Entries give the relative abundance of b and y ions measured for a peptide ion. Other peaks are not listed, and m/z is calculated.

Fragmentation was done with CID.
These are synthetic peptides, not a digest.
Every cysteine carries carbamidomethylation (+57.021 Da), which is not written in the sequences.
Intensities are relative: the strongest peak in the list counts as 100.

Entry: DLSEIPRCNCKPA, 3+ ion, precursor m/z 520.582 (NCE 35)
1) 666.313|100 [y(11)++]
2) 501.734|27 [y(8)++]
3) 453.208|22 [y(7)++]
4) 229.118|16 [b(2)]
5) 445.193|14 [b(4)]
6) 558.276|12 [y(9)++]
7) 558.277|12 [b(5)]
8) 622.797|12 [y(10)++]
9) 187.108|11 [y(2)]
10) 735.845|10 [b(12)++]
11) 406.219|10 [b(7)++]
12) 623.271|9 [b(10)++]
13) 655.330|7 [b(6)]
14) 316.150|6 [b(3)]
15) 315.203|6 [y(3)]
16) 375.157|5 [y(6)++]
17) 589.276|4 [y(5)]
18) 811.431|4 [b(7)]
19) 687.319|2 [b(11)++]
20) 543.256|2 [b(9)++]
21) 749.307|2 [y(6)]
22) 905.408|2 [y(7)]
23) 295.142|1 [y(5)++]
24) 238.120|1 [y(4)++]
25) 158.105|1 [y(3)++]

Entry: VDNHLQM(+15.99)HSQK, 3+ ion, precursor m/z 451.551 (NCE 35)
1) 627.288|100 [y(10)++]
2) 569.775|28 [y(9)++]
3) 444.224|8 [y(7)++]
4) 427.695|5 [b(7)++]
5) 603.770|5 [b(10)++]
6) 496.224|4 [b(8)++]
7) 215.103|4 [b(2)]
8) 499.262|3 [y(4)]
9) 362.203|3 [y(3)]
10) 539.740|3 [b(9)++]
11) 387.682|3 [y(6)++]
12) 646.298|2 [y(5)]
13) 466.204|2 [b(4)]
14) 323.652|2 [y(5)++]
15) 329.146|2 [b(3)]
16) 579.289|2 [b(5)]
17) 147.113|1 [y(1)]
18) 354.177|1 [b(6)++]
19) 290.148|1 [b(5)++]
20) 250.135|1 [y(4)++]
21) 275.171|1 [y(2)]
22) 707.347|1 [b(6)]
23) 774.356|1 [y(6)]
24) 233.606|1 [b(4)++]
25) 887.440|1 [y(7)]
26) 138.089|1 [y(2)++]
27) 854.383|1 [b(7)]
28) 1078.474|1 [b(9)]

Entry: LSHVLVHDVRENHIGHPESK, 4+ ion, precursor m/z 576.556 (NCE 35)
1) 468.244|100 [y(12)+++]
2) 768.905|36 [b(13)++]
3) 901.489|25 [b(8)]
4) 654.321|25 [y(6)]
5) 701.700|25 [y(18)+++]
6) 701.863|25 [y(12)++]
7) 622.990|24 [y(16)+++]
8) 550.335|19 [b(5)]
9) 550.634|19 [b(14)+++]
10) 234.145|16 [y(2)]
11) 512.939|15 [b(13)+++]
12) 585.296|12 [y(15)+++]
13) 615.327|12 [b(16)+++]
14) 460.240|10 [y(4)]
15) 719.703|10 [b(19)+++]
16) 437.251|8 [b(4)]
17) 759.376|8 [y(13)++]
18) 552.273|8 [y(14)+++]
19) 384.206|8 [y(7)++]
20) 730.710|8 [y(19)+++]
21) 647.678|7 [b(17)+++]
22) 767.405|7 [y(7)]
23) 649.403|6 [b(6)]
24) 338.182|5 [b(3)]
25) 643.354|5 [b(11)++]
26) 509.757|4 [y(9)++]
27) 506.587|3 [y(13)+++]
28) 452.735|3 [y(8)++]
29) 451.248|3 [b(8)++]
30) 825.447|3 [b(14)++]
31) 301.168|3 [b(8)+++]
32) 435.222|3 [y(11)+++]
33) 302.159|3 [y(8)+++]
34) 652.329|3 [y(11)++]
35) 786.462|3 [b(7)]
36) 700.376|2 [b(12)++]
37) 827.906|2 [y(14)++]
38) 393.735|2 [b(7)++]
39) 597.299|2 [y(5)]
40) 922.487|2 [b(16)++]
41) 933.982|2 [y(16)++]
42) 904.464|2 [y(8)]
43) 429.239|2 [b(11)+++]
44) 467.253|1 [b(12)+++]
45) 853.958|1 [b(15)++]
46) 340.174|1 [y(9)+++]
47) 983.516|1 [y(17)++]
48) 201.123|1 [b(2)]
49) 383.188|1 [y(10)+++]
50) 299.153|1 [y(5)++]
51) 500.782|1 [b(9)++]
52) 325.205|1 [b(6)++]
53) 877.440|1 [y(15)++]
54) 334.191|1 [b(9)+++]
55) 363.187|1 [y(3)]
56) 386.224|1 [b(10)+++]
57) 971.014|1 [b(17)++]
58) 218.778|1 [y(6)+++]
59) 219.129|1 [b(4)++]
60) 182.097|1 [y(3)++]
61) 1035.535|1 [b(18)++]
62) 1147.549|1 [y(10)]
63) 1303.650|1 [y(11)]
64) 1018.506|1 [y(9)]
65) 1095.562|1 [y(19)++]